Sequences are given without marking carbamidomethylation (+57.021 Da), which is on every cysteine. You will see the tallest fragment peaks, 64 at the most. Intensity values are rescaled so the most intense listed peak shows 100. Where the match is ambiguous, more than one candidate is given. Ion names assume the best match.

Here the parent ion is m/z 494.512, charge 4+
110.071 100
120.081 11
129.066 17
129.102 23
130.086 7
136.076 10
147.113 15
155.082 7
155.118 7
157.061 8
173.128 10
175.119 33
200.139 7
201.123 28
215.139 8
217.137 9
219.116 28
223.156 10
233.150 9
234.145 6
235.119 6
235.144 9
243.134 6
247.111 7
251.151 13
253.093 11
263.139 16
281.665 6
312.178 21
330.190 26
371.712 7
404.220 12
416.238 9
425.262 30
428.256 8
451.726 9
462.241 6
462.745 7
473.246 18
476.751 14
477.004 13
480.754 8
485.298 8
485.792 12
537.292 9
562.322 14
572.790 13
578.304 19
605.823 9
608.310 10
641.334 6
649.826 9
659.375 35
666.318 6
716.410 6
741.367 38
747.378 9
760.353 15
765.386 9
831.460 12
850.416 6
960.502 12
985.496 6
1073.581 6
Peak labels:
immonium H	110.07
b2	129.07
internal-TV-CO	173.13
y1	175.12
internal-TV	201.12
internal-IT	215.14
internal-HI-CO	223.16
internal-PH	235.12
internal-LE	243.13
internal-HI	251.15
internal-DH	253.09
y4^2+	281.67
y2	312.18
y5^2+	330.19
y6-H2O^2+	371.71
y10^3+	404.22
y7^2+	416.24
y3	425.26
b9^2+	451.73
y17^4+	476.75
y17^4+ M+1	477.00
y8^2+	480.75
y9^2+	537.29
y4	562.32
b11^2+	572.79
y10^2+	605.82
b12^2+	608.31
b13-H2O^2+	649.83
y5	659.38
b7	666.32
b8-H2O	747.38
b8	765.39
y7	831.46
y8	960.50
y9	1073.58
Shortlist:
1. AGADHITVHLEATPHIHR | 99%
Formula: C86H135N29O25; Calculated mass: 1974.0184 Da; Share of listed intensity explained: 62%; Backbone bonds with an ion: 13 of 17; Neutral mass: 1974.019 Da

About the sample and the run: Peptides were produced with trypsin as the protease. Fragmentation by HCD; spectra measured on Orbitrap Exploris 480.